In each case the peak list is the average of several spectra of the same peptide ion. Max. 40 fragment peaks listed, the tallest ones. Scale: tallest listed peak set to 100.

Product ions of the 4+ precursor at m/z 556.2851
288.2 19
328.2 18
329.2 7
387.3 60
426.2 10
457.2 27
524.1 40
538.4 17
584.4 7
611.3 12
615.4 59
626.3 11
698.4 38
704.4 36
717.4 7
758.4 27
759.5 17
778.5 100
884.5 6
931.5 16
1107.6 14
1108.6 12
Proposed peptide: LDLDTASSQLADDVYEVVLR (good)
Calculated monoisotopic mass: 2221.1114 Da | Cleavages seen: 7 of 19 | Source protein: Protein-export protein SecB (secB, P0AG86) | Location: 42-61
Peak assignments:
288.2  y2
387.3  y3
457.2  b4
611.3  b6-H2O
615.4  y5
698.4  b7-H2O
778.5  y6
931.5  b9
1107.6  y9
1108.6  y9 isotope

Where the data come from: The biological material was derived from Escherichia coli. The experiment used HCD for fragmentation. Fragment tolerance: 0.5 m/z.